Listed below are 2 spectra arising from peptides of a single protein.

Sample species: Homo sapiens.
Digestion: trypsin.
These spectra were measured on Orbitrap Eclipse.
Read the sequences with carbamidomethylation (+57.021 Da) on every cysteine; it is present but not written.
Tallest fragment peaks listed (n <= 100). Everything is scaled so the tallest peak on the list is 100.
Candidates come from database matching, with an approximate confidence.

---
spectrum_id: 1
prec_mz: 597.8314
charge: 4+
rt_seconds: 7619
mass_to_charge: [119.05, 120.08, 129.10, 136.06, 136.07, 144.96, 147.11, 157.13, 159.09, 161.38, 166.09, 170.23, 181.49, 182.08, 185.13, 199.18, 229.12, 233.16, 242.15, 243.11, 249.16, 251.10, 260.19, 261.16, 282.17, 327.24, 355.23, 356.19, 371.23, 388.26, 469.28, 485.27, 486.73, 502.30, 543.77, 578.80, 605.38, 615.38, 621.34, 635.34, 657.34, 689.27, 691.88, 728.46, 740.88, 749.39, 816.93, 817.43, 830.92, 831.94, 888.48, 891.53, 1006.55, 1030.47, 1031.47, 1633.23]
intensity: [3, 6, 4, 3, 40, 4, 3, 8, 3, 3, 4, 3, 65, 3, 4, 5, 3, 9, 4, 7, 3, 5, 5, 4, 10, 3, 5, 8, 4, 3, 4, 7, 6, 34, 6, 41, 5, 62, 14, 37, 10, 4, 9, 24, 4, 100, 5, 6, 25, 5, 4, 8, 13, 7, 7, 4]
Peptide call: ALGLIHANHGGDIIDYLLNQLK (confidence 99%)
Fragment ions: y1-H2O = 129.10 | imm Y = 136.07 | y1 = 147.11 | a2 = 157.13 | b2 = 185.13 | int. DI = 229.12 | b3 = 242.15 | int. NQ = 243.11 | y2 = 260.19 | a4 = 327.24 | b4 = 355.23 | int. LNQ = 356.19 | y3-NH3 = 371.23 | y3 = 388.26 | y4-NH3 = 485.27 | y4 = 502.30 | b12^2+ = 578.80 | b6 = 605.38 | y5 = 615.38 | b13^2+ = 635.34 | b14^2+ = 691.88 | y6 = 728.46 | b15-NH3^2+ = 740.88 | b15^2+ = 749.39 | b16^2+ = 830.92 | y7 = 891.53 | y8 = 1006.55

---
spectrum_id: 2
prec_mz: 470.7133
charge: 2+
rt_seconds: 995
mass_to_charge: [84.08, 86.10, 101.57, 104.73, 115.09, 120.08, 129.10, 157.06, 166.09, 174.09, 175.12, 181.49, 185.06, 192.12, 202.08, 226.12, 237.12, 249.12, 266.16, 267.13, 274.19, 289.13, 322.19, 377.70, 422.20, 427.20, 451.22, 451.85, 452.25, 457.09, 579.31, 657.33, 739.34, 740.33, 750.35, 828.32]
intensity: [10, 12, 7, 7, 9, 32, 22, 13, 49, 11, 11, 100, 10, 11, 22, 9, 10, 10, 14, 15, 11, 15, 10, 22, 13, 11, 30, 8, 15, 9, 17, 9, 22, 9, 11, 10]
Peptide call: SNCKPSTF (confidence 99%)
Fragment ions: imm K-NH3 = 84.08 | imm F = 120.08 | y1 = 166.09 | a2 = 174.09 | b2-NH3 = 185.06 | b2 = 202.08 | y2-H2O = 249.12 | y2 = 267.13 | y7^2+ = 427.20 | y4 = 451.22 | y5 = 579.31 | y6 = 739.34

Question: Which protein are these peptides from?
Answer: 26S proteasome non-ATPase regulatory subunit 1 (PSMD1, Q99460).

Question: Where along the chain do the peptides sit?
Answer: ALGLIHANHGGDIIDYLLNQLK (445-466), SNCKPSTF (804-811).

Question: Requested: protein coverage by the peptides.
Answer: They account for 30 of the protein's 953 residues (3%).